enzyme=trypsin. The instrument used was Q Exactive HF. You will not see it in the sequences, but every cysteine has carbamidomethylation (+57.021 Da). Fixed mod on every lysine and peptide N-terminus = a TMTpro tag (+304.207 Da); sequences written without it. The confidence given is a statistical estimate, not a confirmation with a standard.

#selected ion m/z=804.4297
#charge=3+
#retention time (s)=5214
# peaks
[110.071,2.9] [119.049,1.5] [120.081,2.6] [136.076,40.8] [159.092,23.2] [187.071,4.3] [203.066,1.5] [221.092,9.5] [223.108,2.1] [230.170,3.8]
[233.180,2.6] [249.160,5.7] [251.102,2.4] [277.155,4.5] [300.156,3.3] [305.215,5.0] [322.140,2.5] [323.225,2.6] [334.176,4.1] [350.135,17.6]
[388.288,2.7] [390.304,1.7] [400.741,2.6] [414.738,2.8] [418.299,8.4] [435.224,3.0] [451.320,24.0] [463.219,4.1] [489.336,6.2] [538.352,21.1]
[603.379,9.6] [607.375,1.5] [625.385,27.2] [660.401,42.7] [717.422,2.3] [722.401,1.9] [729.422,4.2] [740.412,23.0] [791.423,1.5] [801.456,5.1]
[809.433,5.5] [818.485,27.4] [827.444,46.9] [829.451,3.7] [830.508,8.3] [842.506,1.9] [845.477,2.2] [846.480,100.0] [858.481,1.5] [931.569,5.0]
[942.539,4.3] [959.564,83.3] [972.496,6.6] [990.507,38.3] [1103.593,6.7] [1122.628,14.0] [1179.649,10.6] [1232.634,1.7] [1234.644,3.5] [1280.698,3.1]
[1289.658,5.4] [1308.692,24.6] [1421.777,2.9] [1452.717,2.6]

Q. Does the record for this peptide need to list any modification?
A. Modifications to report: none.

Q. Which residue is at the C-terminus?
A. Lysine (K).

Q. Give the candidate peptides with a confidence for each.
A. LANGWIYGEIYSDSSK (99%)

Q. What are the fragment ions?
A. 846.48 b5 | 959.56 b6 | 827.44 y5 | 660.40 b4 | 136.08 imm(Y) | 990.51 y6 | 818.49 a5 | 625.39 y3 | 1308.69 b9 | 451.32 y1 | 159.09 imm(W) | 740.41 y4 | 538.35 y2 | 350.14 int YGE | 1122.63 b7 | 1179.65 b8 | 603.38 b3 | 221.09 int YG | 418.30 b1 | 1103.59 y7 | 972.50 y6-H2O | 489.34 b2 | 249.16 int IY-CO | 809.43 y5-H2O | 1289.66 y9 | 305.22 tag ion | 931.57 a6 | 277.16 int IY | 187.07 int GE | 942.54 b6-NH3 | 334.18 int IYG | 463.22 int IYGE | 829.45 b5-NH3 | 300.16 int GEI | 1280.70 a9 | 1421.78 b10 | 1452.72 y10 | 251.10 int YS | 223.11 int YS-CO | 722.40 y4-H2O | 390.30 a1 | 1232.63 y8 | 203.07 int SD | 607.38 y3-H2O

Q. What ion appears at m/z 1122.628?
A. m/z 1122.628 corresponds to b7, i.e. the first 7 residues (LANGWIY), charge 1+.

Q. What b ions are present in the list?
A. b1, b2, b3, b4, b5, b6, b7, b8, b9 and b10.

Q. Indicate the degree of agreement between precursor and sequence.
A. The calculated value is m/z 804.4295, and the resulting error is +0.3 ppm.